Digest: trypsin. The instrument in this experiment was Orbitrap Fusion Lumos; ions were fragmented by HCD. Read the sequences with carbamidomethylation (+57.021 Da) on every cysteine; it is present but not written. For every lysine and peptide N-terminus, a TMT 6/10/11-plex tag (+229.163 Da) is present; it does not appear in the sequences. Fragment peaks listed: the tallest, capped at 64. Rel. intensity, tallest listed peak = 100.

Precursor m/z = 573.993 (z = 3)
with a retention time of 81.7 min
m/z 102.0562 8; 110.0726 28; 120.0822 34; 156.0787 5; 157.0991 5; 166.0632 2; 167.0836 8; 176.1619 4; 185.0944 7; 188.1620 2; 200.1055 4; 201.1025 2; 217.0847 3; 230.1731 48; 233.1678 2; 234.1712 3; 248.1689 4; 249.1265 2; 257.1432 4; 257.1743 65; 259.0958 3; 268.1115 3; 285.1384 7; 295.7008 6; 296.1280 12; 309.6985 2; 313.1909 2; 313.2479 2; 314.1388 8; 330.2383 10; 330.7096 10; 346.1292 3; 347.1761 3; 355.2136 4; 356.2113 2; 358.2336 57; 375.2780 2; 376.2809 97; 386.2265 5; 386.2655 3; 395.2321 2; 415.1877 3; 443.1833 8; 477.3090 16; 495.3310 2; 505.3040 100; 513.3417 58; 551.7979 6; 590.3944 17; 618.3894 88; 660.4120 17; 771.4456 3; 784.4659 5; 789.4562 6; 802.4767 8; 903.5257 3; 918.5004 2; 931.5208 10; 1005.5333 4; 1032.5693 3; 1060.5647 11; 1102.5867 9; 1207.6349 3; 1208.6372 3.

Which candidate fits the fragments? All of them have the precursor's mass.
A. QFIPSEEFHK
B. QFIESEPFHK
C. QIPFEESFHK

Pick A, QFIPSEEFHK.

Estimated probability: 0.99
What each peak is:
  102.0562 immonium E
  110.0726 immonium H
  120.0822 immonium F
  157.0991 internal PS-CO
  167.0836 internal PS-H2O
  185.0944 internal PS
  217.0847 internal SE
  230.1731 cleaved tag
  257.1432 internal FH-CO
  257.1743 y2^2+
  259.0958 internal EE
  285.1384 internal FH
  296.1280 internal PSE-H2O
  314.1388 internal PSE
  330.2383 a1
  330.7096 y3^2+
  346.1292 internal SEE
  358.2336 b1
  376.2809 y1
  386.2265 y4-H2O^2+
  395.2321 y4^2+
  443.1833 internal PSEE
  477.3090 a2
  495.3310 y2-H2O
  505.3040 b2
  513.3417 y2
  551.7979 y7^2+
  590.3944 a3
  618.3894 b3
  660.4120 y3
  771.4456 y4-H2O
  784.4659 b5-H2O
  789.4562 y4
  802.4767 b5
  903.5257 a6
  918.5004 y5
  931.5208 b6
  1005.5333 y6
  1032.5693 a7
  1060.5647 b7
  1102.5867 y7
  1207.6349 b8
  1208.6372 b8 13C